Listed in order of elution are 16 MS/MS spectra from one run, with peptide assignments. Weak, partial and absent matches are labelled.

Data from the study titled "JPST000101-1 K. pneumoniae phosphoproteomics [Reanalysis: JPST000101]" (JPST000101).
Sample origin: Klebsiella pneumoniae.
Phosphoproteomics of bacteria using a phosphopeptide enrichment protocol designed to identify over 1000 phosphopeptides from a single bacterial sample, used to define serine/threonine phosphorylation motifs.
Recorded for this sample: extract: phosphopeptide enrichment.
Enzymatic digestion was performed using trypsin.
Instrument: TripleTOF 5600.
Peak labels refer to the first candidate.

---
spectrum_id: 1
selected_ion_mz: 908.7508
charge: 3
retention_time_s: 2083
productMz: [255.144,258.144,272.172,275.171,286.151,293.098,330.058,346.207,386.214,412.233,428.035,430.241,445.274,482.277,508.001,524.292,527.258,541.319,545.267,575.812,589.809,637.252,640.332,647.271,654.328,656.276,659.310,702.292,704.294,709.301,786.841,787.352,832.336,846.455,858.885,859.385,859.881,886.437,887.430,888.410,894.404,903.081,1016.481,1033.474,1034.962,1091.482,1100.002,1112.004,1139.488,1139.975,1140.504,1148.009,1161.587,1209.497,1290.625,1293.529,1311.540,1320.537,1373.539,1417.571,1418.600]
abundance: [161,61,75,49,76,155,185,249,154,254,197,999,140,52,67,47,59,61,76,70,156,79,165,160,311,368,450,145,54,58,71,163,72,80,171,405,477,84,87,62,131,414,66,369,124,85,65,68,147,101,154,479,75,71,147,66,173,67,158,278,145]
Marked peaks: y2-NH3+ 255.144, y2+ 272.172, b2+ 286.151, y4-H2O+ 412.233, y4+ 430.241, b4-NH3+ 524.292, y5-H2O+ 527.258, b4+ 541.319, y5+ 545.267, b10++ 589.809, b11++ 654.328, y6+ 659.310, y14++ 709.301, b8-NH3+ 846.455, parent-NH3+++ 903.081, b19++ 1033.474, b21-NH3++ 1139.488, b21++ 1148.009, b10-NH3+ 1161.587, b11-NH3+ 1290.625, y13+ 1320.537
Possible peptides:
1. REVRPPAGWEEPGSSNNSDNN(+0.98)GTPR (confidence 0.90)
Theoretical neutral mass: 2723.2284 Da
Precursor mass error: +0.8 ppm
Observed mass: 2723.231 Da

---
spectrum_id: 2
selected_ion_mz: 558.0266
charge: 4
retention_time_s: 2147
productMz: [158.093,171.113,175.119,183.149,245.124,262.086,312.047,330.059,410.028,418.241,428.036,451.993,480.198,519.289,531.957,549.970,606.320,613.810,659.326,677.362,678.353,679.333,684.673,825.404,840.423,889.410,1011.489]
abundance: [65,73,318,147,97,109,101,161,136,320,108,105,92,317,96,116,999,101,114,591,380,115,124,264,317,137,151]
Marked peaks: y1-NH3+ 158.093, b2+ 171.113, y1+ 175.119, y2-NH3+ 245.124, int(GGM(+15.99)) 262.086, y4+ 418.241, y5+ 519.289, y6+ 606.320, y12++ 613.810, y7+ 677.362, y8+ 840.423, y10+ 1011.489
Possible peptides:
1. LGGM(+15.99)VWRADSKGNYASTGVSR selected as M+1 (confidence 0.90)
Theoretical neutral mass: 2227.0804 Da
Observed mass: 2228.077 Da (M+1 peak)

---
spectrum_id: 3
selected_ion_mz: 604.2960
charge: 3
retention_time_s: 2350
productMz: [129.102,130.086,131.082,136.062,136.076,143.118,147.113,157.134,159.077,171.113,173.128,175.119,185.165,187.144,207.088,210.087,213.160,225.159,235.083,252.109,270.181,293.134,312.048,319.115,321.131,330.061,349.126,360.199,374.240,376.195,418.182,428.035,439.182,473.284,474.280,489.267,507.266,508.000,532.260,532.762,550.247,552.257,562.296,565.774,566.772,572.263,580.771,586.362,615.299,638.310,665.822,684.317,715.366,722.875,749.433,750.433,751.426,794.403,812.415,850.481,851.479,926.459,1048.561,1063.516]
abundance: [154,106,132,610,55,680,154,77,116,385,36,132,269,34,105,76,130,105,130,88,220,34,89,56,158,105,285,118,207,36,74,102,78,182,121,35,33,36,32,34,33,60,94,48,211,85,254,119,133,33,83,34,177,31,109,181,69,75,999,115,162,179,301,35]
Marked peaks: y1-H2O+ 129.102, y1-NH3+ 130.086, a2+ 143.118, y1+ 147.113, b2+ 171.113, int(IV-CO) 185.165, int(IV) 213.160, int(HN) 252.109, b3+ 270.181, y4+ 374.240, int(PPED) 439.182, y5+ 489.267, y10++ 532.260, y10++ isotope 532.762, y11-H3PO4++ 566.772, y12-H3PO4++ 615.299, y13-H3PO4++ 665.822, y7+ 715.366, y8-H2O+ 794.403, y8+ 812.415, y9+ 926.459, y10+ 1063.516
Possible peptides:
1. GIVITPS(+79.97)HNPPEDGGIK (confidence 0.95)
Theoretical neutral mass: 1809.8662 Da
Precursor mass error: -0.0 ppm
Observed mass: 1809.866 Da
Specificity: one end was not made by the enzyme

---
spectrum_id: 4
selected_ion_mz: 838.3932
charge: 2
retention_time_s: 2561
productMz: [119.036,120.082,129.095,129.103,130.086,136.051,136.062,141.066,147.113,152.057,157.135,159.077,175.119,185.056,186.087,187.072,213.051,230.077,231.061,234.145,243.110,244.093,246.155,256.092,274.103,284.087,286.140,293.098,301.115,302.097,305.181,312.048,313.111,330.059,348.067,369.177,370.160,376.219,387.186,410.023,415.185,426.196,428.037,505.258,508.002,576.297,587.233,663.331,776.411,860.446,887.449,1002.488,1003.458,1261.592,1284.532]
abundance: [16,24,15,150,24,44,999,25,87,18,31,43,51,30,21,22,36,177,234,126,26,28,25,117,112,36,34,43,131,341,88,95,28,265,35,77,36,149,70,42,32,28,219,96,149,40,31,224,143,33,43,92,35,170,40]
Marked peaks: y1-H2O+ 129.103, y1-NH3+ 130.086, y1+ 147.113, b2-H2O+ 213.051, b2+ 231.061, y2+ 234.145, int(GDA) 244.093, a3+ 274.103, b3-H2O+ 284.087, int(IGD) 286.140, int(DAN) 301.115, b3+ 302.097, y3+ 305.181, y4+ 376.219, a4+ 387.186, b4+ 415.185, y5+ 505.258, y6+ 576.297, b6+ 587.233, y7+ 663.331, y8+ 776.411, y9-NH3+ 887.449, y13+ 1261.592
Possible peptides:
1. DN(+0.98)AIGDANQLSAEAASK (confidence 0.95)
Theoretical neutral mass: 1674.7697 Da
Precursor mass error: +1.3 ppm
Observed mass: 1674.772 Da

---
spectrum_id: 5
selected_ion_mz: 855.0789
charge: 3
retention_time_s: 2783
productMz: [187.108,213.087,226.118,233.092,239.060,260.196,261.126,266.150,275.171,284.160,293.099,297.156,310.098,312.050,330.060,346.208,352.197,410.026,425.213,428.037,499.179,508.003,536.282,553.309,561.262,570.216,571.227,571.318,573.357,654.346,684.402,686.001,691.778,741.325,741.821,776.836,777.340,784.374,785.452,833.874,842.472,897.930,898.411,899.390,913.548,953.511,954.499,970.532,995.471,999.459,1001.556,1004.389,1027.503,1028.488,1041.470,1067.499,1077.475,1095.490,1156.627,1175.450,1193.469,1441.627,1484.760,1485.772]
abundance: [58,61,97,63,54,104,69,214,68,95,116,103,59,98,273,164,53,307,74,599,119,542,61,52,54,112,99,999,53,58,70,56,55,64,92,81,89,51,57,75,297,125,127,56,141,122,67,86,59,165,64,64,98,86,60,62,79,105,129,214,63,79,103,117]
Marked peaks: int(PVS-H2O) 266.150, y3+ 275.171, int(PVS) 284.160, int(PQA) 297.156, y4+ 346.208, int(PQAGA) 425.213, y6+ 571.318, y7+ 684.402, y8+ 785.452, y9+ 842.472, y10-NH3+ 953.511, y10+ 970.532, y12+ 1156.627
Possible peptides:
1. MS(+79.97)QTVHFQGNPVSVQGTIPQAGAK selected as M+1 (confidence 0.55)
2. MSQT(+79.97)VHFQGNPVSVQGTIPQAGAK selected as M+1 (confidence 0.30)
The site of the modification is ambiguous.
Observed mass: 2562.215 Da (M+1 peak)

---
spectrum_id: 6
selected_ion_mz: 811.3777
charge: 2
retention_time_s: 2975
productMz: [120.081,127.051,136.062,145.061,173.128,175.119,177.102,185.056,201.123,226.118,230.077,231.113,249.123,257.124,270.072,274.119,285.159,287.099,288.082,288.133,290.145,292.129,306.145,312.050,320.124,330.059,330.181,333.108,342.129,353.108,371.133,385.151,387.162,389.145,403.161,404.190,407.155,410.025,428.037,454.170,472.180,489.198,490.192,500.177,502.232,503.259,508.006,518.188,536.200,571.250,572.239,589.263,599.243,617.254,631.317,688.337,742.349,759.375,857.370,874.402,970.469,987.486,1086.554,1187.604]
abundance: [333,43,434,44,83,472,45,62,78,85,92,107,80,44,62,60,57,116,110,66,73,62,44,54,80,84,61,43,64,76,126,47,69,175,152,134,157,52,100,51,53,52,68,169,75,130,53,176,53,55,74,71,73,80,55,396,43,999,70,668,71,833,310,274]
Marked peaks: Imm-F 120.081, int(TV-CO) 173.128, y1+ 175.119, int(TV) 201.123, int(ND) 230.077, int(FT-H2O) 231.113, int(FT) 249.123, int(AGQ) 257.124, b3-H2O+ 270.072, b3+ 288.082, int(GFT-H2O) 288.133, y2+ 290.145, int(GFT) 306.145, int(N(+0.98)GF) 320.124, y3-NH3+ 387.162, y3+ 404.190, y4+ 503.259, b5-H2O+ 518.188, b5+ 536.200, b6-H2O+ 617.254, y5+ 631.317, y6+ 688.337, y7-NH3+ 742.349, y7+ 759.375, y8-NH3+ 857.370, y8+ 874.402, y9+ 987.486, y10+ 1086.554, y11+ 1187.604
Possible peptides:
1. DN(+0.98)GFTVLDAGQVNDR (confidence 0.85)
Theoretical neutral mass: 1620.7380 Da
Precursor mass error: +1.8 ppm
Observed mass: 1620.741 Da

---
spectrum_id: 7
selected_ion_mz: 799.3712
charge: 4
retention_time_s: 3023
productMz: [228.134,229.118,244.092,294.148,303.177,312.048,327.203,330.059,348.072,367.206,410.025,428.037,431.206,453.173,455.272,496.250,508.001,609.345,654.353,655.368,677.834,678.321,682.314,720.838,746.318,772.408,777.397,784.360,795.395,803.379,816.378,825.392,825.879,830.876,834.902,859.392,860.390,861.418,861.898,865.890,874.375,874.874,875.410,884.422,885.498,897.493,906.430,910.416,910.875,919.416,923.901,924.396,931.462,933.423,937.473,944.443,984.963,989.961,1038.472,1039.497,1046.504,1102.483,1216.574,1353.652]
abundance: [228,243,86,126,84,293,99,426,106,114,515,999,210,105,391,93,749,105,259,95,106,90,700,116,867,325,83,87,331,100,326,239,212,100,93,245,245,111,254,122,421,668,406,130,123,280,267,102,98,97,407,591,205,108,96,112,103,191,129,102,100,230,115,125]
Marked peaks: y2+ 294.148, y3-CH4SO+ 367.206, y3+ 431.206, int(GEEH) 453.173, b4+ 455.272, y4-CH4SO+ 496.250, b6+ 609.345, y6-CH4SO+ 682.314, b13++ 720.838, y6+ 746.318, b7+ 772.408, y7-CH4SO+ 795.395, b22+++ 816.378, y7+ 859.392, y7+ isotope 860.390, b16-H2O++ 874.375, b16-NH3++ 874.874, b8+ 885.498, b17-H2O++ 923.901, b17-NH3++ 924.396, y9+ 1102.483, b11+ 1216.574, b12+ 1353.652
Possible peptides:
1. RANLPGYLGNC(+57.02)HSS(+79.97)GTVILDQLGEEHM(+15.99)K selected as M+2 (confidence 0.40)
2. RANLPGYLGNC(+57.02)HSSGT(+79.97)VILDQLGEEHM(+15.99)K selected as M+2 (confidence 0.30)
3. RANLPGYLGNC(+57.02)HS(+79.97)SGTVILDQLGEEHM(+15.99)K selected as M+2 (confidence 0.15)
4. RANLPGYLGN(+0.98)C(+57.02)HSS(+79.97)GTVILDQLGEEHM(+15.99)K selected as M+1 (confidence 0.05)
Observed mass: 3193.456 Da (M+2 peak)

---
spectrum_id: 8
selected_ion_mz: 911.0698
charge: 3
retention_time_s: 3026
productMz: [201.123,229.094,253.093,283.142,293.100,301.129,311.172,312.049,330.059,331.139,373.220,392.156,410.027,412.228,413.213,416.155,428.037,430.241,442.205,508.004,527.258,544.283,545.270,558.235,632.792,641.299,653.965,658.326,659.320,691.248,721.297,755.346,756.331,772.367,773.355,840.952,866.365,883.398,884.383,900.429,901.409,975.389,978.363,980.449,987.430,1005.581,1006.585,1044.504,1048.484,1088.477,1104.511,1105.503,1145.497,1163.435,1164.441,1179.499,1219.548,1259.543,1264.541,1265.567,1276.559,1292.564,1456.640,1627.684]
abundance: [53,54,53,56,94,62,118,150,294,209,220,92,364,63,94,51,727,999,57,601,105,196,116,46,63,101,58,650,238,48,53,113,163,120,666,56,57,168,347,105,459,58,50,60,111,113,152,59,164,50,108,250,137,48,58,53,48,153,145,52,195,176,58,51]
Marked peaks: int(NN) 229.094, int(HD) 253.093, int(YH) 301.129, int(GWS) 331.139, y3+ 373.220, int(YGNG) 392.156, y4-H2O+ 412.228, y4-NH3+ 413.213, int(YHD) 416.155, y4+ 430.241, y8-H2O++ 442.205, y5-NH3+ 527.258, y5+ 544.283, y6-NH3+ 641.299, y6+ 658.326, y7-H2O+ 755.346, y7-NH3+ 756.331, y7+ 773.355, y8-H2O+ 883.398, y8-NH3+ 884.383, y8+ 901.409, b8+ 987.430, y9+ 1048.484, b9+ 1088.477, y10+ 1105.503, b10+ 1145.497, y21-NH3++ 1179.499, y11+ 1219.548, y12-NH3+ 1259.543, y12+ 1276.559, b11+ 1292.564
Possible peptides:
1. LGWSQYHDTGFYGNGFQN(+0.98)NNGPTR (confidence 0.70)
2. LGWSQYHDTGFYGNGFQNNN(+0.98)GPTR (confidence 0.20)
3. LGWSQYHDTGFYGNGFQNN(+0.98)NGPTR (confidence 0.05)
The site of the modification is ambiguous.
Observed mass: 2730.188 Da

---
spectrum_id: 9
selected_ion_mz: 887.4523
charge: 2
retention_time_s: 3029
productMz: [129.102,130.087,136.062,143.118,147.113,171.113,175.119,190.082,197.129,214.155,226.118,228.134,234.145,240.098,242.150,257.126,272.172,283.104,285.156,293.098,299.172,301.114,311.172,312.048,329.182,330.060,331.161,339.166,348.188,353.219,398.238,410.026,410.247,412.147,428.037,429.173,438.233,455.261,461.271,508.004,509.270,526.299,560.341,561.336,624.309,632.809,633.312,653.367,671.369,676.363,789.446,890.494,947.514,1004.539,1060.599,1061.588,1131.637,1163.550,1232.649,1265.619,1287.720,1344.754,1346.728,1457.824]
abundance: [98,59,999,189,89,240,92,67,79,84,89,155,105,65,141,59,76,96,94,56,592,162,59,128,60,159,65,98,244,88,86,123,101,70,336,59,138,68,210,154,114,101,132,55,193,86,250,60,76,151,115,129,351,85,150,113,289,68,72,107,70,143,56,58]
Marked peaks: y1-H2O+ 129.102, y1-NH3+ 130.087, y1+ 147.113, b3-H2O+ 283.104, b3+ 301.114, b4-NH3+ 412.147, b4+ 429.173, y7+ 676.363, y8+ 789.446, y9+ 890.494, y10+ 1004.539, y12+ 1232.649
Possible peptides:
1. N(+0.98)GQQLDLNTLGNSSLAK (confidence 0.85)
Theoretical neutral mass: 1772.8905 Da
Precursor mass error: -0.2 ppm
Observed mass: 1772.890 Da

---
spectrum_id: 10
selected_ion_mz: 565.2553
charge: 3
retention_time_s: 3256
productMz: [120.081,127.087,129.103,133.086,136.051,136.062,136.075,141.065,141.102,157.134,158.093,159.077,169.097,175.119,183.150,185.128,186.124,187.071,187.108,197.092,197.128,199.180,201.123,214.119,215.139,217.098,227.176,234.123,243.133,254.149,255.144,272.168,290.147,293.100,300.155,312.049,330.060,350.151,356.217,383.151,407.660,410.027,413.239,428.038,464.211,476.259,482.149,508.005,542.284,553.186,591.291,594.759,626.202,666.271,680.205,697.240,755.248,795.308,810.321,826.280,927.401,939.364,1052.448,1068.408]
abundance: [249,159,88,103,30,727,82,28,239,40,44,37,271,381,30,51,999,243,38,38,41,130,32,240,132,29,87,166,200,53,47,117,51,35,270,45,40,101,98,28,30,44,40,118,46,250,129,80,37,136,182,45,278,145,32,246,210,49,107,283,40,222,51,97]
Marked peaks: y1-NH3+ 158.093, y1+ 175.119, a2+ 186.124, b2-NH3+ 197.092, b2+ 214.119, y2+ 290.147, int(GEI) 300.155, int(EIL) 356.217, b4-NH3+ 383.151, int(GEIL) 413.239, y3-H2O+ 680.205, y4+ 755.248, y5+ 826.280, y6+ 939.364, y7+ 1068.408
Possible peptides:
1. NVGEILELAGC(+305.07)DR (confidence 0.90)
Theoretical neutral mass: 1692.7447 Da
Precursor mass error: -0.4 ppm
Observed mass: 1692.744 Da

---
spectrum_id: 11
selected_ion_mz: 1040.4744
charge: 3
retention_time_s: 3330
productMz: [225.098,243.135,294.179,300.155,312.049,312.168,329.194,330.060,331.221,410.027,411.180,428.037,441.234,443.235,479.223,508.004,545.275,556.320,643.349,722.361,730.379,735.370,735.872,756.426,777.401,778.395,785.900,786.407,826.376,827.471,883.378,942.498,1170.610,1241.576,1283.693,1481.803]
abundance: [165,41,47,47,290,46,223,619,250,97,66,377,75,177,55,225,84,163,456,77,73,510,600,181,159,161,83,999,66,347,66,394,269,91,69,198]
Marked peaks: b2+ 225.098, int(DAL) 300.155, y3-NH3+ 312.168, y3+ 329.194, b3+ 411.180, int(PTLE) 441.234, y4+ 443.235, y5+ 556.320, y6+ 643.349, y8+ 827.471, b7+ 883.378, y9+ 942.498, y11+ 1170.610, y12+ 1283.693, y14+ 1481.803
Possible peptides:
1. SHWSEQQQTTEAGS(+79.97)PTLEVDALSLNPGR selected as M+1 (confidence 0.65)
2. SHWS(+79.97)EQQQTTEAGSPTLEVDALSLNPGR selected as M+1 (confidence 0.10)
3. SHWSEQQQT(+79.97)TEAGSPTLEVDALSLNPGR selected as M+1 (confidence 0.10)
4. SHWSEQQQTT(+79.97)EAGSPTLEVDALSLNPGR selected as M+1 (confidence 0.05)
The site of the modification is ambiguous.
Observed mass: 3118.401 Da (M+1 peak)

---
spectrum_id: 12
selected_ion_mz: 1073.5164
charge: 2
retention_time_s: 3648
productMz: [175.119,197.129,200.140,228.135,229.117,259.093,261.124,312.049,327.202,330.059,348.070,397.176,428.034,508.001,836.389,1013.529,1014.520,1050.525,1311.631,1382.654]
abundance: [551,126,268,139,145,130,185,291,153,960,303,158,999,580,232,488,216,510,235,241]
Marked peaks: y1+ 175.119, int(GAV) 228.135, y7+ 836.389, y9+ 1050.525, y11+ 1311.631
Possible peptides:
1. YMPSGGAVANFTLATSESWR selected as M+1 (confidence 0.90)
Theoretical neutral mass: 2143.9997 Da
Observed mass: 2145.018 Da (M+1 peak)

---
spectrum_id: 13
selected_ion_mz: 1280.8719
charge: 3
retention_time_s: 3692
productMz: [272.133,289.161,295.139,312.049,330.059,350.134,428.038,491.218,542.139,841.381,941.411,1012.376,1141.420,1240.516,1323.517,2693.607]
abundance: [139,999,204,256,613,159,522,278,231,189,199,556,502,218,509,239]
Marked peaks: y2-NH3+ 272.133, y2+ 289.161, int(YEG) 350.134, y4+ 491.218, y6+ 1012.376, y7+ 1141.420, y9-CH4SO+ 1323.517
Possible peptides:
1. GVGGDEDANMETIIYEGYGPGGTAVM(+15.99)VEC(+305.07)LSDNR (confidence 0.30)
2. GVGGDEDANM(+15.99)ETIIYEGYGPGGTAVMVEC(+305.07)LSDNR (confidence 0.10)
The site of the modification is ambiguous.
Observed mass: 3839.594 Da

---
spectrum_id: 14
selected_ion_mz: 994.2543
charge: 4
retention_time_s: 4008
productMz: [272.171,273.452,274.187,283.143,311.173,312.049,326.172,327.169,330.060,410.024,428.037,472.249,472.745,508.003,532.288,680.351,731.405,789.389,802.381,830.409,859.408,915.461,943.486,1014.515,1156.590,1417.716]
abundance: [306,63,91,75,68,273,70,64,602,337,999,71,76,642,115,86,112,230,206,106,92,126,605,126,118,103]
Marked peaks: b3-H2O+ 283.143, int(PVGG) 311.173, y9++ 472.249, y7+ 731.405, b8+ 789.389, y9+ 943.486, y10+ 1014.515, b13+ 1156.590
Possible peptides:
1. KGDNGVAFPVGGGVNVALTDSIHVFGEGYVAPDGLNNSVK selected as M+3 (confidence 0.40)
2. KGDNGVAFPVGGGVN(+0.98)VALTDSIHVFGEGYVAPDGLNNSVK selected as M+2 (confidence 0.20)
A deamidated peptide is hard to tell from a heavier isotope of the unmodified one.
Observed mass: 3972.988 Da (M+3 peak)

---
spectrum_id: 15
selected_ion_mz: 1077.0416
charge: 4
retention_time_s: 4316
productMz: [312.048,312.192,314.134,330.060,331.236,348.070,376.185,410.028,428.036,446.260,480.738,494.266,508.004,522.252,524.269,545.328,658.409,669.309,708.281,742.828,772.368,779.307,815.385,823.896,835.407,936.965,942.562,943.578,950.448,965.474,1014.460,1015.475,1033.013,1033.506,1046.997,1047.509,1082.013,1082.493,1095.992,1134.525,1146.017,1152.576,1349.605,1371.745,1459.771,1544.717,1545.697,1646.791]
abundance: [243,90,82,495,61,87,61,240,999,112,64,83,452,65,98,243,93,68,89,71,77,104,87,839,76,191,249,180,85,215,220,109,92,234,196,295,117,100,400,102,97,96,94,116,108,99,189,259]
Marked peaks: int(PIT) 312.192, y3+ 331.236, y4+ 446.260, b9-H3PO4++ 522.252, y5+ 545.328, y6+ 658.409, b12++ 742.828, b7-H3PO4+ 835.407, b17-H3PO4++ 936.965, y9+ 942.562, b18-H3PO4++ 965.474, b18++ 1014.460, b19-H3PO4++ 1046.997, b19++ 1095.992, y14+ 1371.745
Possible peptides:
1. RIS(+79.97)EETHHALTELSTNAGYPITETLSGSGDLGQVLVDAIK selected as M+2 (confidence 0.55)
2. RISEET(+79.97)HHALTELSTNAGYPITETLSGSGDLGQVLVDAIK selected as M+2 (confidence 0.25)
The site of the modification is ambiguous.
Observed mass: 4304.137 Da (M+2 peak)

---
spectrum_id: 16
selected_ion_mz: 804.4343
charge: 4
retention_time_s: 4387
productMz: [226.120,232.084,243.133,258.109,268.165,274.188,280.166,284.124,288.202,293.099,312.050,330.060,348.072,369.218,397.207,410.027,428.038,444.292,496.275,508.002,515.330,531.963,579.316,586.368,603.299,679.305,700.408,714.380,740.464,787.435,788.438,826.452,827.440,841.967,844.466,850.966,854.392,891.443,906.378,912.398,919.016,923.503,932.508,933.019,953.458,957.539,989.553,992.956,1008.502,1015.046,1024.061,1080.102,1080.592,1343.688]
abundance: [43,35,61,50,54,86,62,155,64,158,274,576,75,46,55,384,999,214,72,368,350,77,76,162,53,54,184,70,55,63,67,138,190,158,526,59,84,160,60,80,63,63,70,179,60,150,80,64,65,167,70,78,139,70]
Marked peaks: y2+ 274.188, b3-H3PO4+ 280.166, int(PAD) 284.124, int(LPAD) 397.207, y4+ 444.292, int(PADLV) 496.275, y5+ 515.330, b6-H3PO4+ 579.316, y6+ 586.368, y7+ 700.408, y20+++ 714.380, y8+ 787.435, y8+ isotope 788.438, y9-H2O+ 826.452, y9-NH3+ 827.440, y9+ 844.466, y10+ 957.539, b20-H3PO4++ 1080.102
Possible peptides:
1. S(+79.97)LPADLVIIASHRPDITTYLLGSNAAAVVR selected as M+1 (confidence 0.45)
2. SLPADLVIIAS(+79.97)HRPDITTYLLGSNAAAVVR selected as M+1 (confidence 0.15)
3. SLPADLVIIASHRPDITTY(+79.97)LLGSNAAAVVR selected as M+1 (confidence 0.15)
4. SLPADLVIIASHRPDIT(+79.97)TYLLGSNAAAVVR selected as M+1 (confidence 0.05)
The site of the modification is ambiguous.
Observed mass: 3213.708 Da (M+1 peak)